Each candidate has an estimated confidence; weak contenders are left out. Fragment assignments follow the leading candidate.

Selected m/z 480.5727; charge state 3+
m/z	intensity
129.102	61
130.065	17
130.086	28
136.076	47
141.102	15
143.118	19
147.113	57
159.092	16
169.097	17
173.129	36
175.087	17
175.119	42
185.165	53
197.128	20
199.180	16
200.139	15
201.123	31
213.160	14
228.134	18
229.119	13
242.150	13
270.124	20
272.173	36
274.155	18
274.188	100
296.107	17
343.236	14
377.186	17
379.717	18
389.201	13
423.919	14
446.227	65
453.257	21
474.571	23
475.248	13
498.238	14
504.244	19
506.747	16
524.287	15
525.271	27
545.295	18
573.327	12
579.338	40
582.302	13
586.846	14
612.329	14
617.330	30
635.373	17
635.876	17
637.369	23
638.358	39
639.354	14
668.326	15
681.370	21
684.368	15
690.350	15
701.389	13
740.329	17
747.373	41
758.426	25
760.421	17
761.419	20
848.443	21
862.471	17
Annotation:
| m/z | ion |
|---|---|
| 175.119 | y1 |
| 274.188 | y2 |
| 504.244 | y4 |
| 617.330 | y5 |
| 506.747 | y9^2 |
| 498.238 | y9-17^2 |
| 668.326 | b6-18 |
| 474.571 | parent-18^3 |
| 159.092 | immonium W |
Proposed sequence: QWLNSGHIN[Deamidated]DVR 0.60
Measured neutral mass: 1438.696 Da

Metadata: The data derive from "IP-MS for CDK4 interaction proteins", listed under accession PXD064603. organism=Homo sapiens. The sample: strain: HEK-293T; material: cells; genotype: Flag-CDK4 overexpression; treatment: anti-Flag immunoprecipitation; time: 48 h after transfection; extract: Flag M2-agarose pull-down, SDS-PAGE. Peptides were produced with trypsin as the protease. The mass spectrometer used was Orbitrap Fusion Lumos, with HCD as the fragmentation method.